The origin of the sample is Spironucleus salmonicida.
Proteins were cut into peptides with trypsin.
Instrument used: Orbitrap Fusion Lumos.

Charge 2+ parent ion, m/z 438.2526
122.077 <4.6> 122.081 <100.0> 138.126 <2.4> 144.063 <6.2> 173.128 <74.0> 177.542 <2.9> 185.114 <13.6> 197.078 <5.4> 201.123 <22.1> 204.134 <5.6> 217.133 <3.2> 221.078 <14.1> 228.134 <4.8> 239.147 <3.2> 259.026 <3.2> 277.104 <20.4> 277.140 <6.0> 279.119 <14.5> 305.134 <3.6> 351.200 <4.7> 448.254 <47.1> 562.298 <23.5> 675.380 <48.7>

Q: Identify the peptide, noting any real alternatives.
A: SLLNPFGK
Match confidence: 0.99
Other contenders: none found

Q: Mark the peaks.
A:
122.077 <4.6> [unassigned] 122.081 <100.0> [unassigned] 138.126 <2.4> [unassigned] 144.063 <6.2> [unassigned] 173.128 <74.0> [a2] 177.542 <2.9> [unassigned] 185.114 <13.6> [unassigned] 197.078 <5.4> [unassigned] 201.123 <22.1> [b2] 204.134 <5.6> [y2] 217.133 <3.2> [unassigned] 221.078 <14.1> [unassigned] 228.134 <4.8> [internal LN] 239.147 <3.2> [unassigned] 259.026 <3.2> [unassigned] 277.104 <20.4> [unassigned] 277.140 <6.0> [unassigned] 279.119 <14.5> [unassigned] 305.134 <3.6> [unassigned] 351.200 <4.7> [y3] 448.254 <47.1> [y4] 562.298 <23.5> [y5] 675.380 <48.7> [y6]

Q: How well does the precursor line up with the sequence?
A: theoretical_mz=438.2529; error=-0.7 ppm.

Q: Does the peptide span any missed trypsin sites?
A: The peptide contains none.

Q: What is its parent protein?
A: Acyltransferase (SS50377_15535, S5TWZ5), residues 265 to 272.

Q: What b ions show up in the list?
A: b2.